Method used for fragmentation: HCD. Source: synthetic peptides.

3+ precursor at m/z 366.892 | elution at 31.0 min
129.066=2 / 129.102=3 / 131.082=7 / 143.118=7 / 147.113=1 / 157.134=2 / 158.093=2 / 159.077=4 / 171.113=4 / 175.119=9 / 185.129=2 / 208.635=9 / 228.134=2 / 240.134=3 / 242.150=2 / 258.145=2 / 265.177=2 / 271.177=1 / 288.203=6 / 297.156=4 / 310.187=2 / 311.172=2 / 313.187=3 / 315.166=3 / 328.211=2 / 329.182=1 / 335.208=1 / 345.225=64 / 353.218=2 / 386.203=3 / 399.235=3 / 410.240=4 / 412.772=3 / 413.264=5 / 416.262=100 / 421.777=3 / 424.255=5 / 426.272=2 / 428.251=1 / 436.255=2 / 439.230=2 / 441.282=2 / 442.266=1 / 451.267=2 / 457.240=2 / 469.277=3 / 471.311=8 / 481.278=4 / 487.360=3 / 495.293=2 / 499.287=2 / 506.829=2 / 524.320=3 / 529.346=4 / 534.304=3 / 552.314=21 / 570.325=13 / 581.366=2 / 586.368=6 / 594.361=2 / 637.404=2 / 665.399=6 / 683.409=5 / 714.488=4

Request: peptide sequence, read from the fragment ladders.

From precursor m/z 366.892 and charge 3+, the neutral mass comes to 1097.654 Da.

The y series is read from the C-terminus and starts from water plus a proton (19.018):
y1 175.119: +156.101 = R
y2 288.203: +113.084 = L/I
y3 345.225: +57.022 = G
y4 416.262: +71.037 = A
y5 529.346: +113.084 = L/I
y6 586.368: +57.022 = G
From the last y ion to the intact peptide (MH+): 512.29 = residues left unassigned

With a proton (1.007) as the starting point, the b ladder from the N-terminus reads:
b2 258.145: +257.138 = a gap (could be E + K, or R + T, in either order)
b4 442.266: +184.121 = a gap (could be A + L/I, in either order)
b? 570.325: +128.059 = a gap (could be Q, or A + G, in either order)
b? 683.409: +113.084 = L/I

The complement of y 586.368 lies 71.03 from b 442.266: A

These singly charged ions give only part of the sequence: [257.138][184.121]AGLAGLR. L stands for leucine or isoleucine, which have the same mass.

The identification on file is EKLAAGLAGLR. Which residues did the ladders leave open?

257.138: EK, 257.138 by calculation
184.121: LA, 184.121 by calculation
Total: 1097.656 Da calculated, 1097.654 Da from the precursor.

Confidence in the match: 99%
Explained peaks:
m/z 129.066: internal AG
m/z 143.118: internal GL-CO
m/z 157.134: internal LA-CO
m/z 158.093: y1-NH3
m/z 171.113: internal GL
m/z 175.119: y1
m/z 185.129: internal LA
m/z 208.635: y4^2
m/z 240.134: b2-H2O
m/z 242.150: internal AGL
m/z 258.145: b2
m/z 265.177: y5^2
m/z 271.177: y2-NH3
m/z 288.203: y2
m/z 313.187: internal LAAG
m/z 345.225: y3
m/z 353.218: b3-H2O
m/z 399.235: y4-NH3
m/z 416.262: y4
m/z 424.255: b4-H2O
m/z 442.266: b4
m/z 495.293: b5-H2O
m/z 529.346: y5
m/z 552.314: b6-H2O
m/z 570.325: b6
m/z 586.368: y6
m/z 665.399: b7-H2O
m/z 683.409: b7